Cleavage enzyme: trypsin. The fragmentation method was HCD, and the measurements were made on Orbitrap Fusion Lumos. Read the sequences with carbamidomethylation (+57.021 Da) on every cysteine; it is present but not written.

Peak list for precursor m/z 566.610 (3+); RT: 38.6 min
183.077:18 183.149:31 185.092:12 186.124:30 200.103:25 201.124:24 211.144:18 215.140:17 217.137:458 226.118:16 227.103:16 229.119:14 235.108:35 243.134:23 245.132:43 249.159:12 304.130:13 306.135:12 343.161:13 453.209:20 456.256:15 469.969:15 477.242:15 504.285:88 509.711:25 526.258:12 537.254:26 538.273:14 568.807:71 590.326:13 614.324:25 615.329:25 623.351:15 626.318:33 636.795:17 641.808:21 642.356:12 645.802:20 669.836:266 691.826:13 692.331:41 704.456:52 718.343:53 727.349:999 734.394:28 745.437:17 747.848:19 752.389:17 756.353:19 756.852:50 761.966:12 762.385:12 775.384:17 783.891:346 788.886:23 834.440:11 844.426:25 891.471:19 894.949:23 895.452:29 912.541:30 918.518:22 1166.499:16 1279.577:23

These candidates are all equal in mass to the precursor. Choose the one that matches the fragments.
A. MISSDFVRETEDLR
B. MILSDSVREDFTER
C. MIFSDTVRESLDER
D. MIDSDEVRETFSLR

Pick D, MIDSDEVRETFSLR.

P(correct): 0.99
Fragment annotation:
201.124 → internal SL
217.137 → a2
229.119 → internal ID
235.108 → internal FS
245.132 → b2
504.285 → y8^2+
568.807 → y9^2+
623.351 → y5
626.318 → y10^2+
669.836 → y11^2+
718.343 → y12-18^2+
727.349 → y12^2+
752.389 → y6
775.384 → y13-17^2+
783.891 → y13^2+
891.471 → y7-17